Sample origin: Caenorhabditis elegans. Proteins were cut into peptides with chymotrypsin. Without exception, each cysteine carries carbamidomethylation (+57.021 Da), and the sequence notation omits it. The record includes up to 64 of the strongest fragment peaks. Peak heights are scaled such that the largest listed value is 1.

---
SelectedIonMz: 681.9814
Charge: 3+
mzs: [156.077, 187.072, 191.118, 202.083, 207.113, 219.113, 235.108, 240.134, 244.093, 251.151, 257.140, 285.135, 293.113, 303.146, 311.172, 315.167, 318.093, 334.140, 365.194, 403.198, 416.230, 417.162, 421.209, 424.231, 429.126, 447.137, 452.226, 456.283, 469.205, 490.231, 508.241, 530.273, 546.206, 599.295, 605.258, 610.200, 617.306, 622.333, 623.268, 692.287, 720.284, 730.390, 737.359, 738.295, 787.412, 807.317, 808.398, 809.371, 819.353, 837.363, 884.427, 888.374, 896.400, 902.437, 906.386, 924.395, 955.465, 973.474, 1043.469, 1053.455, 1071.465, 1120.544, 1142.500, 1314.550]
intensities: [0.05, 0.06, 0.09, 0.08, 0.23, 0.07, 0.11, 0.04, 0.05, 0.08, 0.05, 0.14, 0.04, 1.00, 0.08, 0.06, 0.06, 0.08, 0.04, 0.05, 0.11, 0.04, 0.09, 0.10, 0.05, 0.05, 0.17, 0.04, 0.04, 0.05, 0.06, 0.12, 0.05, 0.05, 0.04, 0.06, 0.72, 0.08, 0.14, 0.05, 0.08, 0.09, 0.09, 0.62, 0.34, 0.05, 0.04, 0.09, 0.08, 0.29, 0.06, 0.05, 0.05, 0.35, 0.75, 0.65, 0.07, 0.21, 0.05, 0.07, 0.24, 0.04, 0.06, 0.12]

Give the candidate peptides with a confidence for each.
KYESDDVSFADGISNIHF
Reliability: almost certain, 99%

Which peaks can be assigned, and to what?
internal AD 187.072
internal FA-CO 191.118
internal SN 202.083
internal SF-CO 207.113
internal FA 219.113
internal SF 235.108
internal ADG 244.093
internal IH 251.151
y2-H2O 285.135
internal YE 293.113
y2 303.146
internal ISN 315.167
internal SDD 318.093
internal FAD 334.140
internal NIH 365.194
b3-H2O 403.198
y3 416.230
internal SDDV 417.162
b3 421.209
internal ESDD 447.137
internal SNIH 452.226
b4-H2O 490.231
b4 508.241
y4 530.273
y5-H2O 599.295
b5-H2O 605.258
y5 617.306
b5 623.268
b6-H2O 720.284
y6 730.390
b6 738.295
y7 787.412
a7 809.371
b7-H2O 819.353
b7 837.363
y8-H2O 884.427
a8 896.400
y8 902.437
b8-H2O 906.386
b8 924.395
y9-H2O 955.465
y9 973.474
a9 1043.469
b9-H2O 1053.455
b9 1071.465
y10 1120.544
b10 1142.500
b12 1314.550

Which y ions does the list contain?
y2, y3, y4, y5, y6, y7, y8, y9 and y10.

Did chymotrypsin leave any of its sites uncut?
Yes; the enzyme missed 2, after Y2 and F9.

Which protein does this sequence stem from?
UDP-glucuronosyltransferase (ugt-26, H2KYQ0), residues 340 to 357.

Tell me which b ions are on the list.
b3, b4, b5, b6, b7, b8, b9, b10 and b12.